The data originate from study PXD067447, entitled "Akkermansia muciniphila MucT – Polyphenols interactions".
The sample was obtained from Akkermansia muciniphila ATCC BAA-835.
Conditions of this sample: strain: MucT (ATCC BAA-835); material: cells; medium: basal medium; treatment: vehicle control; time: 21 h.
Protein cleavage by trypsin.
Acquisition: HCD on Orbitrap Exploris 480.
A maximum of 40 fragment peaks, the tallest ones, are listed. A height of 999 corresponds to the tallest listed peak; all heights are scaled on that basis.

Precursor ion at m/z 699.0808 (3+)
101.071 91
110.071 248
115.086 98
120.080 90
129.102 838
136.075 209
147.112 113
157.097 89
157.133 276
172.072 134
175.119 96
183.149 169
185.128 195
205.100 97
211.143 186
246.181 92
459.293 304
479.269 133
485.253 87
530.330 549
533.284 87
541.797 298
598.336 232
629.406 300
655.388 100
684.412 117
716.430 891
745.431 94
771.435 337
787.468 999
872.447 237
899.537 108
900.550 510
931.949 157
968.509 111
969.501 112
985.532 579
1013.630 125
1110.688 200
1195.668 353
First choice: NGGSSLLKDLPLLASVAGGVVK
Probability: 0.90
Modifications: none
Formula: C93H163N25O29
Calculated mass: 2094.2049 Da
Mass error: +7.5 ppm
Cleavages seen: 11 of 21
Protein: tRNA-dihydrouridine synthase (Amuc_1587, B2ULM0)
Position in protein: 117-138
Observed mass: 2094.221 Da
Stretches of unproven order: N1-G2, G3-D9, S15-V16, G18-V20
Assignments: 129.10: y(1)-H2O, 147.11: y(1), 157.10: int(GV), 157.13: int(LA-CO), 172.07: b(2), 183.15: int(LP-CO), 185.13: int(LA), 211.14: int(LP), 246.18: y(2), 459.29: y(5), 530.33: y(6), 533.28: b(11)-NH3++, 541.80: b(11)++, 598.34: b(12)++, 716.43: y(8), 787.47: y(9), 872.45: b(9), 900.55: y(10), 968.51: b(10)-NH3, 985.53: b(10), 1013.63: y(11), 1110.69: y(12), 1195.67: b(12)